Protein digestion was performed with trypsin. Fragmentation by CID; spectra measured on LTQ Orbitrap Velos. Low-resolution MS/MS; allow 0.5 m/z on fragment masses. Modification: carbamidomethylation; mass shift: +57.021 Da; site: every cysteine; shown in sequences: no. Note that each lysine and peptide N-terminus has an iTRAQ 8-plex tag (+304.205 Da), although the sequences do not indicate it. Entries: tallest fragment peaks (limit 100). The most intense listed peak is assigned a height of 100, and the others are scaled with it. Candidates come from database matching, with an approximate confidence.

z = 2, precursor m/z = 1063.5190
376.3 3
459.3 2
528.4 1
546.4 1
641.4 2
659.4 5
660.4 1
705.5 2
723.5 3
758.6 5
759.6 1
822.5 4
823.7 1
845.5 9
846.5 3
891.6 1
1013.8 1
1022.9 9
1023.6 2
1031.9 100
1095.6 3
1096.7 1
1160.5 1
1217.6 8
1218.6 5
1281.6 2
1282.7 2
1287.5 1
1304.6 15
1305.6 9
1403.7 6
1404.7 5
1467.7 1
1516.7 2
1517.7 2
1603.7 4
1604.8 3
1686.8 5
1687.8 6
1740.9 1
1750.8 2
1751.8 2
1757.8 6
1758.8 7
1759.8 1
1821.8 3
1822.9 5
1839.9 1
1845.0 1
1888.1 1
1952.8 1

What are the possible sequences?
AM[Oxidation]SLVSGEGEGEQNEIR, probability 0.99

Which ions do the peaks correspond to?
y12	1304.6
y7	845.5
y12 M+1	1305.6
y11	1217.6
y13	1403.7
y13 M+1	1404.7
y5	659.4
y11 M+1	1218.6
y15	1603.7
b5	822.5
b8	1095.6
y7 M+1	846.5
b1	376.3
y15 M+1	1604.8
b15-17	1821.8
b4	723.5
y5-18	641.4
b10	1281.6
b4-18	705.5
b10 M+1	1282.7
y5 M+1	660.4
b8 M+1	1096.7
b5 M+1	823.7
b6-18	891.6

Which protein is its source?
Inositol 1,4,5-trisphosphate-gated calcium channel ITPR3 (Itpr3, Q63269, Rattus norvegicus), residues 2606 to 2622.

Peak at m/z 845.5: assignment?
m/z 845.5 represents y7, namely the last 7 residues (GEQNEIR), charge 1+.

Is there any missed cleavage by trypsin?
No.